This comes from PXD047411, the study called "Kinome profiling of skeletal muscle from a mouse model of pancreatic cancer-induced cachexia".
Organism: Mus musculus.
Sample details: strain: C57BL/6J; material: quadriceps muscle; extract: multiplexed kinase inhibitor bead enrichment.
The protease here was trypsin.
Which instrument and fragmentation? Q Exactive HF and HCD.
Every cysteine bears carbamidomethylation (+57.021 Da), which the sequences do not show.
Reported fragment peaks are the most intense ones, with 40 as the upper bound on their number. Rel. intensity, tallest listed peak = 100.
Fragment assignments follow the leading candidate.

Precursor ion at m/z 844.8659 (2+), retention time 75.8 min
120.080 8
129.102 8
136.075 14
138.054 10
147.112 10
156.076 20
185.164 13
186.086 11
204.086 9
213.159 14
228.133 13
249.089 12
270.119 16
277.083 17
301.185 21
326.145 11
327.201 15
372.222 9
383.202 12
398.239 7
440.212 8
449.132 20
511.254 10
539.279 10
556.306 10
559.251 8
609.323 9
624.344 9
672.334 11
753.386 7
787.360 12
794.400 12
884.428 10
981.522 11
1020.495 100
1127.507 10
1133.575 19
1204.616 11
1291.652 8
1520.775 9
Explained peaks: 156.076 [y1], 449.132 [b4], 277.083 [b2], 270.119 [y2], 249.089 [a2], 383.202 [y3], 884.428 [y7], 1127.507 [y9], 624.344 [y5], 753.386 [y6]
Top hit: M[+15.9949]EGDLNEMEIQLNH [99%]
Modified residues: oxidation on M1 | Molecular formula: C68H109N19O27S2 | Backbone bonds with an ion: 9 of 13 | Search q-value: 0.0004 | Observed mass: 1687.717 Da | Order taken from the database: M1-E2, G3-D4, N6-E7, I10-Q11